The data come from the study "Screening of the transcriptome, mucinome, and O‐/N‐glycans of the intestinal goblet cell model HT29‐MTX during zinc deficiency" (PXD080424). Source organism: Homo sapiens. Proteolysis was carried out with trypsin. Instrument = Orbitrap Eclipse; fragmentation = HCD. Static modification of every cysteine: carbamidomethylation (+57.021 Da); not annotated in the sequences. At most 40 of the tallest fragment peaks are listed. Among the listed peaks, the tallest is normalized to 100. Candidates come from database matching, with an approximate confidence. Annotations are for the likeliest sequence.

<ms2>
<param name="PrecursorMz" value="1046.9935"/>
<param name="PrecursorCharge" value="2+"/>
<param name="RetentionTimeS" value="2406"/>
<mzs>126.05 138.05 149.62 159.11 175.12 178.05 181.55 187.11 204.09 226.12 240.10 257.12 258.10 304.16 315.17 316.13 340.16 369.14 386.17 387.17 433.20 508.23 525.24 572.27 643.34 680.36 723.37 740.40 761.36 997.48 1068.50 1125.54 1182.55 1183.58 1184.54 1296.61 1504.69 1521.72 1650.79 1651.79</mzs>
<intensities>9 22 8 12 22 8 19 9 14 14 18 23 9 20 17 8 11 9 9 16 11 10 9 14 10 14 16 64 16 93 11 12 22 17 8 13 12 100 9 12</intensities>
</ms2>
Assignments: 175.12 = y1, 304.16 = y2, 433.20 = y3, 643.34 = y5, 740.40 = y6, 997.48 = y8, 1068.50 = y9, 1125.54 = y10, 1182.55 = y11, 1296.61 = y12, 1521.72 = y14, 761.36 = y14++, 187.11 = b2, 315.17 = b3, 572.27 = b5, 723.37 = y6-NH3, 1504.69 = y14-NH3, 159.11 = a2, 226.12 = int. PQ, 257.12 = int. QQ, 340.16 = int. PQN, 386.17 = int. QQE
Possible identities:
1) SVQQEPQNGGAPCPPLEER | 99%
Modified residues: only the fixed ones
Chemical formula: C86H137N27O32S
Precursor error: +3.9 ppm
Species: Homo sapiens
Stretches of unproven order: S1-V2, Q4-E5, P6-Q7, P12-C13, P15-L16